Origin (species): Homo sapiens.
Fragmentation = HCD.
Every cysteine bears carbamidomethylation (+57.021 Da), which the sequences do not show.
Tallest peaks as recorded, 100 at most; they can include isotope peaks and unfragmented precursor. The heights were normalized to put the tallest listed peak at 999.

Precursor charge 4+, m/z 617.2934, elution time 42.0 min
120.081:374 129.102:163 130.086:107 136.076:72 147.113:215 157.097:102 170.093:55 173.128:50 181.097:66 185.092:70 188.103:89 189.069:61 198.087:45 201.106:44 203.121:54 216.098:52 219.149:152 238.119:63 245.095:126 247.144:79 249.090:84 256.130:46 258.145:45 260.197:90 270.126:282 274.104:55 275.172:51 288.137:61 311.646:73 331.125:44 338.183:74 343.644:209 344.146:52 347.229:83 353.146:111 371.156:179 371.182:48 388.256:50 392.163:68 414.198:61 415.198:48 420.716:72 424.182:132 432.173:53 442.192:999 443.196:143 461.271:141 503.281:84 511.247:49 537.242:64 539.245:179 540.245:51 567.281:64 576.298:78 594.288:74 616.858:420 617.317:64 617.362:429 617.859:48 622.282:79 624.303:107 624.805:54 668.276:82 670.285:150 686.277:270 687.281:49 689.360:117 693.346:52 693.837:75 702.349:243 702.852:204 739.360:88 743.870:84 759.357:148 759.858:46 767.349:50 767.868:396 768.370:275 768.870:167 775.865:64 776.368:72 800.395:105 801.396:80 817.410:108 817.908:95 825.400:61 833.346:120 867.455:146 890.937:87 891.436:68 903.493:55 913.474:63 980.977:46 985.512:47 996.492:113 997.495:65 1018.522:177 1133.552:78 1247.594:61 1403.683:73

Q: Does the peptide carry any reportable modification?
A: Yes, this peptide carries oxidation on M7.

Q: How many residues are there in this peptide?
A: 22 amino acid residues.

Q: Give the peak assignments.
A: 147.113 y1+, 260.197 y2+, 347.229 y3+, 461.271 y4+, 576.298 y5+, 739.360 y6+, 867.455 y7+, 996.492 y8+, 1133.552 y9+, 567.281 y9++, 1247.594 y10+, 624.303 y10++, 1403.683 y12+, 702.349 y12++, 767.868 y13++, 817.410 y14++, 890.937 y15++, 594.288 y15+++, 185.092 b2+, 256.130 b3+, 371.156 b4+, 442.192 b5+, 539.245 b6+, 686.277 b7+, 833.346 b8+, 129.102 y1-H2O+, 130.086 y1-NH3+, 693.346 y12-H2O++, 693.837 y12-NH3++, 759.357 y13-NH3++, 238.119 b3-H2O+, 353.146 b4-H2O+, 424.182 b5-H2O+, 622.282 b7-CH4SO+, 668.276 b7-H2O+, 157.097 a2+, 414.198 a5+, 511.247 a6+, 189.069 int MG, 219.149 int FV-CO, 245.095 int PM[Oxidation], 247.144 int FV, 258.145 int EK, 274.104 int SAD, 288.137 int VMG, 392.163 int PM[Oxidation]F, 120.081 imm F, 136.076 imm Y, 443.196 b5+ isotope, 540.245 b6+ isotope, 624.805 y10++ isotope, 687.281 b7+ isotope, 702.852 y12++ isotope, 759.858 y13-NH3++ isotope, 768.370 y13++ isotope, 768.870 y13++ 2nd isotope, 817.908 y14++ isotope, 891.436 y15++ isotope, 997.495 y8+ isotope

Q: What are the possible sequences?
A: PSADAPM[Oxidation]FVMGVNHEKYDNSLK [confident]

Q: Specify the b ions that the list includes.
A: b2, b3, b4, b5, b6, b7 and b8.

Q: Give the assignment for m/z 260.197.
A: Peak m/z 260.197 -> y2+: the last 2 residues (LK), charge 1+.